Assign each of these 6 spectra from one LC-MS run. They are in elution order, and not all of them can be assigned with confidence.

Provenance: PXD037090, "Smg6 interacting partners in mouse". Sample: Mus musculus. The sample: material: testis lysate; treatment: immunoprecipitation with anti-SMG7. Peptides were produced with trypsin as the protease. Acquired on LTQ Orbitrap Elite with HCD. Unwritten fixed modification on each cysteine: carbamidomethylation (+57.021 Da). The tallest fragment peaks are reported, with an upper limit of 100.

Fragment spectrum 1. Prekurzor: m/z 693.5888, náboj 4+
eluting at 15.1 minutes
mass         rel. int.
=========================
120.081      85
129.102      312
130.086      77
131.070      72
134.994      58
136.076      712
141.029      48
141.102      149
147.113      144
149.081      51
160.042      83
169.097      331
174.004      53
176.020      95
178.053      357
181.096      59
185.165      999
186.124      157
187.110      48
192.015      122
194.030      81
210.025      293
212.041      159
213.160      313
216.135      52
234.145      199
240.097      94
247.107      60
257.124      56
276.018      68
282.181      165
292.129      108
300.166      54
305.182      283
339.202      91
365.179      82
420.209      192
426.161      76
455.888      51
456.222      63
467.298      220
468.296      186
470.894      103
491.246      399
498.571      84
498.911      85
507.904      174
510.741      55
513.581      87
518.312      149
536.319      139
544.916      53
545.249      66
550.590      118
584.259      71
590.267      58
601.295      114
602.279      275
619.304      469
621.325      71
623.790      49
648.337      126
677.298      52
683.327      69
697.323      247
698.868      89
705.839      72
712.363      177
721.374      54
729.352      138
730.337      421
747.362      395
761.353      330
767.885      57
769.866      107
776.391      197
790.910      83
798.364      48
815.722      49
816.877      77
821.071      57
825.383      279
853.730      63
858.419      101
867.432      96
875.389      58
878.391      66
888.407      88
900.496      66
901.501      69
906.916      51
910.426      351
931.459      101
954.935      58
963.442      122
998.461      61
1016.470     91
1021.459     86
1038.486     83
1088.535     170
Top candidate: VIPALGKS(ph)PPHHSGFQQYQQADASK, 0.75
Fragment matches: immonium F = 120.081 | y1-H2O+ = 129.102 | y1-NH3+ = 130.086 | immonium Y = 136.076 | int PA-CO = 141.102 | y1+ = 147.113 | int PA = 169.097 | a2+ = 185.165 | int GK = 186.124 | b2+ = 213.160 | y2-H2O+ = 216.135 | y2+ = 234.145 | int QQ = 257.124 | int IPA = 282.181 | int QY = 292.129 | y3+ = 305.182 | int PALG = 339.202 | y7-H2O++ = 365.179 | y4+ = 420.209 | int PALGK = 467.298 | y5+ = 491.246 | y9-H2O++ = 510.741 | y6-H2O+ = 601.295 | y6-NH3+ = 602.279 | y6+ = 619.304 | y7-H2O+ = 729.352 | y7-NH3+ = 730.337 | y7+ = 747.362 | y23+++ = 853.730 | b16-H2O++ = 858.419 | b16++ = 867.432 | y8+ = 910.426 | b17++ = 931.459 | y17-NH3++ = 954.935 | y17++ = 963.442 | y9-NH3+ = 1021.459 | y9+ = 1038.486

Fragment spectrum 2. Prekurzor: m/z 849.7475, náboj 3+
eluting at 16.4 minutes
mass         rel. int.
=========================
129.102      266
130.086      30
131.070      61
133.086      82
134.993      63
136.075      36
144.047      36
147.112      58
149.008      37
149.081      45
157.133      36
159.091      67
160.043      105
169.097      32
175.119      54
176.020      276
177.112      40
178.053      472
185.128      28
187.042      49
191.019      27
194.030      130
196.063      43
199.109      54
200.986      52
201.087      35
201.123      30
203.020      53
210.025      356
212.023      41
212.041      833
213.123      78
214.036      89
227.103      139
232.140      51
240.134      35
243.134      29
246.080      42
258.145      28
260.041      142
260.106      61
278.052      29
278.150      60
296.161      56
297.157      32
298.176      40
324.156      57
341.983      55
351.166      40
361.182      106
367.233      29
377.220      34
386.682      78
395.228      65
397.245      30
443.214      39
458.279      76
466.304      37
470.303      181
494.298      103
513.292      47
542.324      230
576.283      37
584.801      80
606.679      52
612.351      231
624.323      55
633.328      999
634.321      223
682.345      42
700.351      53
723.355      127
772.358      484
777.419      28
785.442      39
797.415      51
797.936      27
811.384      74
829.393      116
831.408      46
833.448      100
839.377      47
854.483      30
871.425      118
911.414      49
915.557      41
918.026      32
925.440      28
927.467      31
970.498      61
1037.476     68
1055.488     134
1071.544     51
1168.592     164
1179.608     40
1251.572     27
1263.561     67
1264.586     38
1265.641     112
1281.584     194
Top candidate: EALEKEEPEPEPPTVVPQADEGR isolated at M+1, 0.99
Modified residues: none | Order not fixed by the main ion series: E1-A2, L3-E4, K5-E6, P8-E9, P10-E11, P17-D20
Fragment matches: y1+ = 175.119 | b2+ = 201.087 | y2+ = 232.140 | b3-H2O+ = 296.161 | int PQA = 297.157 | int PTV = 298.176 | int PEP = 324.156 | y3+ = 361.182 | y7++ = 386.682 | int PPTV = 395.228 | int PTVV = 397.245 | b4+ = 443.214 | int PPTVV = 494.298 | y11-NH3++ = 576.283 | y11++ = 584.801 | y12-H2O++ = 624.323 | y12++ = 633.328 | b6-H2O+ = 682.345 | b6+ = 700.351 | y7+ = 772.358 | b7-H2O+ = 811.384 | b7+ = 829.393 | y8+ = 871.425 | b17-H2O++ = 927.467 | y9+ = 970.498 | b9-H2O+ = 1037.476 | b9+ = 1055.488 | y10+ = 1071.544 | y11+ = 1168.592 | y12+ = 1265.641 | b11+ = 1281.584

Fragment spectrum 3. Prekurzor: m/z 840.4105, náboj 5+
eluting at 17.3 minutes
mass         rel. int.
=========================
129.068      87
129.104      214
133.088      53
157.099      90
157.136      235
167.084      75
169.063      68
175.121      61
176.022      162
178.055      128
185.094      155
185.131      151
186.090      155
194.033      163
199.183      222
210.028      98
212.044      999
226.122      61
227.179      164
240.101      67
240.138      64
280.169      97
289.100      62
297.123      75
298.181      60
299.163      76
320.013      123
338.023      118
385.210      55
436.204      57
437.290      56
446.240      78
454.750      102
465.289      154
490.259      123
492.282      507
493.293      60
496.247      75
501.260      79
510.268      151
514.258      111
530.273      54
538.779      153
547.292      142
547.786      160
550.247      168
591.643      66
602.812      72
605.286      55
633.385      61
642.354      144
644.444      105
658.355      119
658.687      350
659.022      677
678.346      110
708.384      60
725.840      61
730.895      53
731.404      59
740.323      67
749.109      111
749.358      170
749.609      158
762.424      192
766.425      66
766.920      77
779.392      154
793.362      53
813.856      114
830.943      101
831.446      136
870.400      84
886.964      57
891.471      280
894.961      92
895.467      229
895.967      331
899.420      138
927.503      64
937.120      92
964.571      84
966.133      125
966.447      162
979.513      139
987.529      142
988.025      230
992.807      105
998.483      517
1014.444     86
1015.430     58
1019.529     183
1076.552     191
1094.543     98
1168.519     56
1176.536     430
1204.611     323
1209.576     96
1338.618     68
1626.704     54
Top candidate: LLTHPAEEQGQPSLSEKPQVCQLCQEDDSLTKNTCR isolated at M+1, 0.90
Modified residues: only the fixed ones | Order not fixed by the main ion series: T3-H4, P5-A6, S15-K17, P18-V20, C21-Q22, C24-Q25, S29-L30, T34-C35
Fragment matches: y1+ = 175.121 | a2+ = 199.183 | b2+ = 227.179 | int PSL-H2O = 280.169 | int PSL = 298.181 | int PSLS = 385.210 | y3+ = 436.204 | a4+ = 437.290 | b8++ = 446.240 | b4+ = 465.289 | y8++ = 490.259 | b9-H2O++ = 501.260 | b9++ = 510.268 | int PSLSE = 514.258 | b10++ = 538.779 | y4+ = 550.247 | b11++ = 602.812 | y10++ = 605.286 | b6+ = 633.385 | int PSLSEK = 642.354 | y5+ = 678.346 | b7+ = 762.424 | y6+ = 779.392 | y13++ = 813.856 | y14++ = 870.400 | b8+ = 891.471 | y22+++ = 899.420 | y23+++ = 937.120 | y24+++ = 966.133 | y8+ = 979.513 | y25+++ = 998.483 | y16++ = 1014.444 | b9+ = 1019.529 | b10+ = 1076.552 | y9+ = 1094.543 | y19++ = 1176.536 | b11+ = 1204.611 | y10+ = 1209.576 | y11+ = 1338.618 | y13+ = 1626.704

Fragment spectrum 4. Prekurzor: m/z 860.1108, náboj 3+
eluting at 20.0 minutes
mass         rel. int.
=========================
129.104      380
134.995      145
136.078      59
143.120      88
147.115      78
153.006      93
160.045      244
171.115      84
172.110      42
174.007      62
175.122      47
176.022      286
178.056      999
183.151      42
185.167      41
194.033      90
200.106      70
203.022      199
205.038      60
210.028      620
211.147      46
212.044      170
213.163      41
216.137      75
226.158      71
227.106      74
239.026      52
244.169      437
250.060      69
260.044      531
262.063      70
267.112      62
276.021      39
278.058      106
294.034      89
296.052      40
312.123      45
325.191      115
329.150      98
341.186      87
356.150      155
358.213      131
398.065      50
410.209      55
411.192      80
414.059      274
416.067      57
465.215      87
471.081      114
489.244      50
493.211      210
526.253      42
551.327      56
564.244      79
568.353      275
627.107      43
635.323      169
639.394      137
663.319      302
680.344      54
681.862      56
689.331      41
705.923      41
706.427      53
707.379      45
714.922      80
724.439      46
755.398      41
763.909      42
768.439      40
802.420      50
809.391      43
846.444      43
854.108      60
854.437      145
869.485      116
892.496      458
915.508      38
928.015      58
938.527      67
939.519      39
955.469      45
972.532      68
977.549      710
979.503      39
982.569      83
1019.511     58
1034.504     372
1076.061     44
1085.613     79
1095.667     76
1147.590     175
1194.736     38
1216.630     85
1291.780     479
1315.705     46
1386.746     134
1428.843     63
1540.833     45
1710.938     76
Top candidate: QAEVLKAEMTDSKLGPAEVW(diox)TSR, 0.85
Modified residues: dioxidation on W20 | Order not fixed by the main ion series: Q1-A2, A7-E8, M9-D11, S12-K13, P16-A17, V19-S22
Fragment matches: a2+ = 172.110 | y1+ = 175.122 | b2+ = 200.106 | b3-NH3+ = 312.123 | b3+ = 329.150 | b4-H2O+ = 410.209 | b4-NH3+ = 411.192 | y8++ = 489.244 | y4-NH3+ = 564.244 | y5-NH3+ = 663.319 | y5+ = 680.344 | y12++ = 681.862 | b14-H2O++ = 763.909 | y6+ = 809.391 | prec-H2O+++ = 854.108 | prec-NH3+++ = 854.437 | b8+ = 869.485 | y17++ = 955.469 | y18++ = 1019.511 | y9+ = 1034.504 | y19++ = 1076.061 | y10+ = 1147.590 | y22-H2O++ = 1216.630

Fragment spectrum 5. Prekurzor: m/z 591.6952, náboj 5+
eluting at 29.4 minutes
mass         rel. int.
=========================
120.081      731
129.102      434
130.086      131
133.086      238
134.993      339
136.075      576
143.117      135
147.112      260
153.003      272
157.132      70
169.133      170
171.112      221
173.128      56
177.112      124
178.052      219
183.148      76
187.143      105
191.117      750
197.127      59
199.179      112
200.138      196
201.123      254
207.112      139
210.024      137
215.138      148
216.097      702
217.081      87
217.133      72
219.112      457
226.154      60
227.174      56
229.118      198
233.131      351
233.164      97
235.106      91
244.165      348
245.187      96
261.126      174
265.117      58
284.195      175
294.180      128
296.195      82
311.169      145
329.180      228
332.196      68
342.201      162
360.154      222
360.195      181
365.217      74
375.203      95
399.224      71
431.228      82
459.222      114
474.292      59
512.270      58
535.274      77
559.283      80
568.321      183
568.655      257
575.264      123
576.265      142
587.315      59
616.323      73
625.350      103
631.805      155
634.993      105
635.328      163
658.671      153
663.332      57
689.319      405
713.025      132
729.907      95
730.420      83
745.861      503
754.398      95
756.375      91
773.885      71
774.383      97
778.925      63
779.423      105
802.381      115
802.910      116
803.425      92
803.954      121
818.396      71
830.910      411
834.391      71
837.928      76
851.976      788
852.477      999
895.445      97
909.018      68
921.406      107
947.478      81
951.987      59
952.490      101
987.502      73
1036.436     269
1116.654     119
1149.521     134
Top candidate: M(ox)LVTDLEYALDKKVEQDLW(diox)NHAFK, 0.75
Fragment matches: immonium F = 120.081 | y1-H2O+ = 129.102 | y1-NH3+ = 130.086 | immonium Y = 136.075 | y1+ = 147.112 | b2-CH4SO+ = 197.127 | a2+ = 233.131 | b2+ = 261.126 | y2+ = 294.180 | b3-CH4SO+ = 296.195 | a3+ = 332.196 | b3+ = 360.195 | y3+ = 365.217 | b5-CH4SO+ = 512.270 | b5+ = 576.265 | y5+ = 616.323 | b6-CH4SO+ = 625.350 | y15+++ = 634.993 | y15+++ 13C = 635.328 | y16+++ = 658.671 | y17+++ = 713.025 | b7-CH4SO+ = 754.398 | y12++ = 773.885 | y12++ 13C = 774.383 | b7+ = 818.396 | y6+ = 834.391 | y13++ = 837.928 | y14++ = 895.445 | y7+ = 947.478 | y15++ = 951.987 | y15++ 13C = 952.490 | y16++ = 987.502

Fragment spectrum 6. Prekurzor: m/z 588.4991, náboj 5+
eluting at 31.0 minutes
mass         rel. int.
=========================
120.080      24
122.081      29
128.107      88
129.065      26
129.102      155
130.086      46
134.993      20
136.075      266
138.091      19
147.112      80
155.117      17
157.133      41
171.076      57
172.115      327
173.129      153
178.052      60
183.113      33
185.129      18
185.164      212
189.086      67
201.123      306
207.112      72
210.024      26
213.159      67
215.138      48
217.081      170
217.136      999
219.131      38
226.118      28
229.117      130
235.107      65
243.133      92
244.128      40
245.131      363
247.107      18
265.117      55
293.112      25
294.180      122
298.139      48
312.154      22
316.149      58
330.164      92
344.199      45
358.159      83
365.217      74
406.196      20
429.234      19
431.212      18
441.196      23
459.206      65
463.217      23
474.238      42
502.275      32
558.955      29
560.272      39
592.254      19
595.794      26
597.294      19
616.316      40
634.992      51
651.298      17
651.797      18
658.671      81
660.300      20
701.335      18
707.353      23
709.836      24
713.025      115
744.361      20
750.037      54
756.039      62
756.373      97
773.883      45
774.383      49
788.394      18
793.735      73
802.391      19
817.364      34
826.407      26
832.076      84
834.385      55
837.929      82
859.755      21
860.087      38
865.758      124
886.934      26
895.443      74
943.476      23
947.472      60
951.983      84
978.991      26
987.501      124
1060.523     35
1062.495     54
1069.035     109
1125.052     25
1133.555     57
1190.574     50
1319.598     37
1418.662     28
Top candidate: MLVTDLEYALDKKVEQDLW(diox)NHAFK, 0.90
Modified residues: dioxidation on W19 | Order not fixed by the main ion series: M1-L2, E15-Q16
Fragment matches: immonium F = 120.080 | y1-H2O+ = 129.102 | y1-NH3+ = 130.086 | immonium Y = 136.075 | y1+ = 147.112 | int AL-CO = 157.133 | int VT-CO = 173.129 | y3++ = 183.113 | int AL = 185.129 | int LV-CO = 185.164 | int TD-CO = 189.086 | int VT = 201.123 | int YA-CO = 207.112 | int LV = 213.159 | int LE-CO = 215.138 | int TD = 217.081 | a2+ = 217.136 | int DL = 229.117 | int YA = 235.107 | int LE = 243.133 | int DK = 244.128 | b2+ = 245.131 | int EY-CO = 265.117 | int EY = 293.112 | y2+ = 294.180 | int VTD-H2O = 298.139 | int TDL-H2O = 312.154 | int VTD = 316.149 | int TDL = 330.164 | b3+ = 344.199 | int DLE = 358.159 | y3+ = 365.217 | int LEY = 406.196 | int LVTD = 429.234 | int TDLE = 459.206 | int YALD = 463.217 | y7++ = 474.238 | y4+ = 502.275 | y13+++ = 558.955 | b5+ = 560.272 | y14+++ = 597.294 | y5+ = 616.316 | y15+++ = 634.992 | y10-H2O++ = 651.298 | y10-H2O++ 13C = 651.797 | y16+++ = 658.671 | y10++ = 660.300 | y11++ = 709.836 | y17+++ = 713.025 | y18+++ = 756.039 | y18+++ 13C = 756.373 | y12++ = 773.883 | y12++ 13C = 774.383 | y19+++ = 793.735 | b7+ = 802.391 | y6-NH3+ = 817.364 | y20+++ = 832.076 | y6+ = 834.385 | y13++ = 837.929 | y21+++ = 865.758 | y14-NH3++ = 886.934 | y14++ = 895.443 | y15-NH3++ = 943.476 | y7+ = 947.472 | y15++ = 951.983 | y16-NH3++ = 978.991 | y16++ = 987.501 | y17-NH3++ = 1060.523 | y8+ = 1062.495 | y17++ = 1069.035 | y18-NH3++ = 1125.052 | y18++ = 1133.555 | y10+ = 1319.598 | y11+ = 1418.662